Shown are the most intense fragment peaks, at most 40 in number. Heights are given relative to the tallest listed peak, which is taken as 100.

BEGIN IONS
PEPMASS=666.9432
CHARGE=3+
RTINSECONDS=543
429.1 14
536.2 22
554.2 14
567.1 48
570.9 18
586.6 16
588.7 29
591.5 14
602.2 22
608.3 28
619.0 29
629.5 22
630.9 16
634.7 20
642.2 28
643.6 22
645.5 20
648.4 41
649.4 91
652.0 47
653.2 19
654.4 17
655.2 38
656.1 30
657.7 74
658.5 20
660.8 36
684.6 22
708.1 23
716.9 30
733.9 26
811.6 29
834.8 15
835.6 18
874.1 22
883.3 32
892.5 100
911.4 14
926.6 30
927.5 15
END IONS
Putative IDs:
* SQDSDHPPSHDTQPGEHQ (0.90)
Modifications: none
Molecular formula: C80H115N27O34
Theoretical neutral mass: 1997.8100 Da
Matched intensity: 25%
Cleavages seen: 6 of 17
Measured neutral mass: 1997.808 Da
Peptide ends: one end was not made by the enzyme
Residues whose order the peaks leave open: S1-Q2, S4-D5, H6-H10, T12-Q13, P14-Q18
Fragment matches: 567.1: y(5), 602.2: b(11)^2+, 660.8: p-H2O^3+, 716.9: b(13)^2+, 733.9: y(13)^2+, 834.8: y(15)^2+, 892.5: y(16)^2+, 911.4: y(8)

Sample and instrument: Experimental condition: run type: standard; material: synthetic tryptic peptide pool. Instrument: Orbitrap Fusion ETD (fragmentation by CID). Fragment m/z values are accurate only to about 0.5. Sample: chemically synthesised peptides.